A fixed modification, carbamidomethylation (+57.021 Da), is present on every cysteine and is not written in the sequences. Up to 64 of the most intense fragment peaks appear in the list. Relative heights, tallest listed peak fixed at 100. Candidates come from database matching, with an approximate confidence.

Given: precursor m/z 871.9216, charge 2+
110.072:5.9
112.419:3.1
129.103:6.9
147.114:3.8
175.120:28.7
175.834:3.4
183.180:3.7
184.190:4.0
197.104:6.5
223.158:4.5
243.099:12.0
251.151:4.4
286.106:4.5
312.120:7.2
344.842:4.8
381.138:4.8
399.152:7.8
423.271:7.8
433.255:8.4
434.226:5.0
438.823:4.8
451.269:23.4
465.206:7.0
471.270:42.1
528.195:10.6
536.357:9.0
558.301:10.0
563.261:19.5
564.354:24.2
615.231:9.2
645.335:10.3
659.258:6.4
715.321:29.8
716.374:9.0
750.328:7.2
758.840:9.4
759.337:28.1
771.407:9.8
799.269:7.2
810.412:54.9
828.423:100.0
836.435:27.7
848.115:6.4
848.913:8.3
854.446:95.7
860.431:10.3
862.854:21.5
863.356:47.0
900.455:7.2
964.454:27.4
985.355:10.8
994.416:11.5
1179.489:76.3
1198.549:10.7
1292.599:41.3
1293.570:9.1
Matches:
* LLSHLGQMGQDEMQR (very high, 99%)
Modified residues: none
Chemical formula: C71H119N23O24S2
Calculated mass: 1741.8240 Da
Protein match: Protein MMS22-like (MMS22L, Q6ZRQ5)
Position in protein: 1223-1237
Species: Homo sapiens
Measured neutral mass: 1741.829 Da
Stretches of unproven order: G6-Q7, G9-D11, M13-Q14
Peak assignments: imm(H) at 110.072; y1 at 175.120; a4 at 423.271; b4-H2O at 433.255; y3 at 434.226; b4 at 451.269; a5 at 536.357; y4 at 563.261; b5 at 564.354; y12^2 at 715.321; y13-NH3^2 at 750.328; y13^2 at 758.840; y7 at 863.356; y8 at 994.416; y10 at 1179.489; b12-NH3 at 1292.599

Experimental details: Organism: Homo sapiens. The enzyme used for digestion was trypsin. The data were collected using HCD fragmentation.